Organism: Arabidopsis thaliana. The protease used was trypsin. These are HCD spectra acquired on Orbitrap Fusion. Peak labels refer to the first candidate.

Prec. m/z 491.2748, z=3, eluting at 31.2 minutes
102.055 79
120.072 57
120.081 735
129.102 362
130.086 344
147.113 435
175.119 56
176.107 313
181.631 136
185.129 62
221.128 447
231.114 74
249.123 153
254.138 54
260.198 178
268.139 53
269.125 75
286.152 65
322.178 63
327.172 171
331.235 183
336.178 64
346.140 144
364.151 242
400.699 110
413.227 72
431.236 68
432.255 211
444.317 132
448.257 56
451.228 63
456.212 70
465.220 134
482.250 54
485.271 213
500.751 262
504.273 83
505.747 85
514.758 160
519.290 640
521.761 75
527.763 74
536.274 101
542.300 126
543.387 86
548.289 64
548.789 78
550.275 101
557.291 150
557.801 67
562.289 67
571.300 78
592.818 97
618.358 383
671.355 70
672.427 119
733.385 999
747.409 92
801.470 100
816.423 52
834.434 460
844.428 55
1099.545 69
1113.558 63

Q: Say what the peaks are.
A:
147.113,y1
260.198,y2
331.235,y3
444.317,y4
543.387,y5
672.427,y6
801.470,y7
286.152,b2
542.300,b4
671.355,b5
336.178,b5(2+)
400.699,b6(2+)
465.220,b7(2+)
514.758,b8(2+)
571.300,b9(2+)
129.102,y1-H2O
130.086,y1-NH3
268.139,b2-H2O
269.125,b2-NH3
327.172,b5-H2O(2+)
456.212,b7-H2O(2+)
505.747,b8-H2O(2+)
562.289,b9-H2O(2+)
102.055,a1
485.271,precursor-H2O(3+)

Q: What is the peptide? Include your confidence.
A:
* ERQKEEEVLALK (confidence 0.99)

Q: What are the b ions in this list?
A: b2, b4, b5, b6, b7, b8 and b9.